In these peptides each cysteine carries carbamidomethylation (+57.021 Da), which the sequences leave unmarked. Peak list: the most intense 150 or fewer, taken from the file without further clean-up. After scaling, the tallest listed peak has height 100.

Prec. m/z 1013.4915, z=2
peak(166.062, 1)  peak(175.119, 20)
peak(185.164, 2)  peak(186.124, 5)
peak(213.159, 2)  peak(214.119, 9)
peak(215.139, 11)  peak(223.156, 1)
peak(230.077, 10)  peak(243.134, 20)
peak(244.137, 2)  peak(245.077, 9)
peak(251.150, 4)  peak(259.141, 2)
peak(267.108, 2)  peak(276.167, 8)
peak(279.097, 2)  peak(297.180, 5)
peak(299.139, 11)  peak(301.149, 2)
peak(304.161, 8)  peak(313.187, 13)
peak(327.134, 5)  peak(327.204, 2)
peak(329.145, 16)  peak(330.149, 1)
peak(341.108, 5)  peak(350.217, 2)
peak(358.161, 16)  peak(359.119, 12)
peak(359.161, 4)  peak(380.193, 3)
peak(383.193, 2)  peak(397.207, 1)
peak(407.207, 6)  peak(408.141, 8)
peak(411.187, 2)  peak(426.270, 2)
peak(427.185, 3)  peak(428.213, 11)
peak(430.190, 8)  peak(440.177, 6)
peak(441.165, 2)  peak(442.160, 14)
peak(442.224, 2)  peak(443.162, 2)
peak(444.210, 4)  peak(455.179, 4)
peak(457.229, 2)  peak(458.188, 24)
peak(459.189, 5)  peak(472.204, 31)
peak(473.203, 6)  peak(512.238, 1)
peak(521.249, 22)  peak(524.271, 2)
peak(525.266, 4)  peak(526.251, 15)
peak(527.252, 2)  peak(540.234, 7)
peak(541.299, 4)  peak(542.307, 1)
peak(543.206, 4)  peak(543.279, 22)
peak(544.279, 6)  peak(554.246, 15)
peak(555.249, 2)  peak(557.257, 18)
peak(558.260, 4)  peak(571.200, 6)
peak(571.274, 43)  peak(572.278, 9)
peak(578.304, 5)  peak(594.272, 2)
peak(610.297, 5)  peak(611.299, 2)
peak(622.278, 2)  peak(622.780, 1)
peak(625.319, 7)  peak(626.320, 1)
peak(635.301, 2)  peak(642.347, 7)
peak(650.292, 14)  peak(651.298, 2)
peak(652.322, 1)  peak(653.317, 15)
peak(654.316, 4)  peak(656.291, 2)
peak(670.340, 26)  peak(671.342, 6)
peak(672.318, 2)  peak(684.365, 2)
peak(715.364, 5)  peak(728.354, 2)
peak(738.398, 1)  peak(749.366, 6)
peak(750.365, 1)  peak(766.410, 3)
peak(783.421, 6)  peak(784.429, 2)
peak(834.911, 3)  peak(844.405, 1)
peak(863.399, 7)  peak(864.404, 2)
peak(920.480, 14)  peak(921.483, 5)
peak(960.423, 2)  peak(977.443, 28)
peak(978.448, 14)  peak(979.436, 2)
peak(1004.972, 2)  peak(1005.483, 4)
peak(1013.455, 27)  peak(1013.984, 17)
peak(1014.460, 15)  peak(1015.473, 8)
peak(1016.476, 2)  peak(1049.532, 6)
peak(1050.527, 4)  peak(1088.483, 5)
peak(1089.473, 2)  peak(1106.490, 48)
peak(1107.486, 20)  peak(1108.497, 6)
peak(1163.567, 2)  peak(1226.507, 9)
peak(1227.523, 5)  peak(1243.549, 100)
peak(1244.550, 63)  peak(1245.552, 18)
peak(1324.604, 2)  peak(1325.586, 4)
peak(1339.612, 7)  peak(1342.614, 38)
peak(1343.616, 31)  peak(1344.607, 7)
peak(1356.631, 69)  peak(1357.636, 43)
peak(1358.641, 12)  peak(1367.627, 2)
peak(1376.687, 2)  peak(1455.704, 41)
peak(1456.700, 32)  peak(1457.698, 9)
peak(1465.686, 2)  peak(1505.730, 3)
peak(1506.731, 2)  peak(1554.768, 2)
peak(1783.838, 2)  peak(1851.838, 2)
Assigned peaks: y_1 at 175.119, y_2 at 276.167, y_3 at 407.207, y_4 at 521.249, y_5 at 650.292, y_6 at 749.366, y_7 at 863.399, y_8 at 977.443, y_9 at 1106.490, y_10 at 1243.549, y_10++ at 622.278, y_11 at 1356.631, y_12 at 1455.704, y_12++ at 728.354, y_13 at 1554.768, y_14++ at 834.911, y_15 at 1783.838, b_2 at 243.134, b_3 at 358.161, b_4 at 472.204, b_5 at 571.274, b_6 at 670.340, b_7 at 783.421, b_8 at 920.480, b_9 at 1049.532, b_9++ at 525.266, b_10 at 1163.567, b_12 at 1376.687, b_13 at 1505.730, b_16 at 1851.838, y_2-NH3 at 259.141, y_8-NH3 at 960.423, y_9-H2O at 1088.483, y_11-NH3 at 1339.612, b_4-NH3 at 455.179, b_5-NH3 at 554.246, b_6-NH3 at 653.317, a_2 at 215.139, a_4 at 444.210, a_5 at 543.279, a_6 at 642.347, p-NH3++ at 1004.972, internal-VI-CO at 185.164, internal-NV-CO at 186.124, internal-VI at 213.159, internal-NV at 214.119, internal-IH-CO at 223.156, internal-DN at 230.077, internal-ED at 245.077, internal-IH at 251.150, internal-HE at 267.108, internal-NVV at 313.187, internal-DNV at 329.145, internal-EDN-H2O at 341.108, internal-VIH at 350.217, internal-EDN at 359.119, internal-IHE at 380.193, internal-NVVI at 426.270, internal-DNVV at 428.213, internal-EDNV at 458.188, b_2 isotope at 244.137, internal-DNV isotope at 330.149, b_3 isotope at 359.161, internal-EDNV isotope at 459.189, b_4 isotope at 473.203, a_5 isotope at 544.279, b_5-NH3 isotope at 555.249, b_5 isotope at 572.278, y_10++ isotope at 622.780, y_5 isotope at 651.298, b_6-NH3 isotope at 654.316, b_6 isotope at 671.342, y_6 isotope at 750.365, b_7 isotope at 784.429, y_7 isotope at 864.404, b_8 isotope at 921.483, y_8 isotope at 978.448, b_9 isotope at 1050.527, y_9 isotope at 1107.486, y_9 2nd isotope at 1108.497, y_10 isotope at 1244.550, y_11 isotope at 1357.636, y_11 2nd isotope at 1358.641, y_12 isotope at 1456.700, y_12 2nd isotope at 1457.698, b_13 isotope at 1506.731
Ranked matches: {"IEDNVVIHENNVENMTR": "90%"}
Modified residues: none
Formula: C83H136N26O31S
Share of listed intensity explained: 73%
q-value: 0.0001
Organism: Escherichia coli
Order not fixed by the main ion series: I1-E2
Another precursor seems to contribute: YYDELPTEGNEHGQAFR/2 at m/z 1013.45, with b_2 at 327.134, b_3 at 442.160, b_4 at 571.200, y_5 at 578.304, y_6 at 715.364, y_7 at 844.405, y_9 at 1015.473, y_11 at 1245.552, y_12 at 1342.614

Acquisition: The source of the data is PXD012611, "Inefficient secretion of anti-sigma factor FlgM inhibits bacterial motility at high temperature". The sample material stems from Escherichia coli. The sample: run type: fraction series; material: cells; pool: peptides of all growth temperatures (37°C and 42°C); extract: high pH reversed-phase peptide fraction. Digestion protease: trypsin. Instrument for these spectra: Q Exactive.